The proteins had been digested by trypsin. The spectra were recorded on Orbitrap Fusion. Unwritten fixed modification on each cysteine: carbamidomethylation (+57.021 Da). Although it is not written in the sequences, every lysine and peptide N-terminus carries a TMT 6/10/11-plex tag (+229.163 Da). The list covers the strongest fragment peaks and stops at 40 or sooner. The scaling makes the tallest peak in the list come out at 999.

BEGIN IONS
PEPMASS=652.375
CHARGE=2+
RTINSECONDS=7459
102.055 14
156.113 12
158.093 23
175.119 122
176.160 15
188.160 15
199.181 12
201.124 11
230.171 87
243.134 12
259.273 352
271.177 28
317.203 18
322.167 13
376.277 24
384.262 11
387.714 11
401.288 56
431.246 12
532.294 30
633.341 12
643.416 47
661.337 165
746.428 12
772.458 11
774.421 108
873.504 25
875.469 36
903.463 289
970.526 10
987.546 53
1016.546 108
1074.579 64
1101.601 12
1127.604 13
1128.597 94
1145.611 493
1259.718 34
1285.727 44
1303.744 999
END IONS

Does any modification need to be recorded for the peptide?
No reportable modification.

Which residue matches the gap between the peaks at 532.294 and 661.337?
Observed difference: 129.043. Matching residue: glutamate (E). Residue mass: 129.043.

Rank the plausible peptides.
1) SNTELELLR	99%

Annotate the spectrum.
1303.744 = p, 903.463 = b(6), 661.337 = b(4), 175.119 = y(1), 774.421 = b(5), 1016.546 = b(7), 230.171 = intact tag, 401.288 = y(3), 987.546 = y(8), 643.416 = y(5), 875.469 = a(6), 532.294 = b(3), 271.177 = y(2)-NH3, 873.504 = y(7), 158.093 = y(1)-NH3, 317.203 = b(1), 102.055 = Imm-E, 431.246 = b(2), 633.341 = a(4), 746.428 = a(5), 772.458 = y(6), 384.262 = y(3)-NH3, 970.526 = y(8)-NH3

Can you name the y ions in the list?
y1, y3, y5, y6, y7 and y8.

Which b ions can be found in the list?
b1, b2, b3, b4, b5, b6 and b7.

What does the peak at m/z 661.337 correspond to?
m/z 661.337 is due to b(4), that is, the first 4 residues (SNTE), charge 1+.

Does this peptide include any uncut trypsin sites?
The peptide contains none.